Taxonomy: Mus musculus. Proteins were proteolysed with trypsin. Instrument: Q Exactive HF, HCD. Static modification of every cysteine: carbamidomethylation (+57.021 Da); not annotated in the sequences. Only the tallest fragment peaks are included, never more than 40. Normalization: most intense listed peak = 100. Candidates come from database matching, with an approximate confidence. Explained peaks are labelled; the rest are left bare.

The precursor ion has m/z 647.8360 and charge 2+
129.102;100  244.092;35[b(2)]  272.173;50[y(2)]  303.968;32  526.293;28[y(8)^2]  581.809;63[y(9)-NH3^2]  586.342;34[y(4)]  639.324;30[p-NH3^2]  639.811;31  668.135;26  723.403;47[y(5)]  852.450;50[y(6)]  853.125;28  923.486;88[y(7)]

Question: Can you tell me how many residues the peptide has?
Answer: It contains 10 residues.

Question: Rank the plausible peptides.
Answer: {"DQKAEHWKPR": "high, 99%"}

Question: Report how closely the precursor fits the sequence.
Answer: Computed m/z 647.8362, giving -0.3 ppm error.

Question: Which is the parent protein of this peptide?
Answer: Pre-B-cell leukemia transcription factor-interacting protein 1 (Pbxip1, Q3TVI8), residues 485 to 494.

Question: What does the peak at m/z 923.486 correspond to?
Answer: The peak at m/z 923.486 is assigned to y(7), which represents the last 7 residues (AEHWKPR), charge 1+.

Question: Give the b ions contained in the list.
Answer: b2.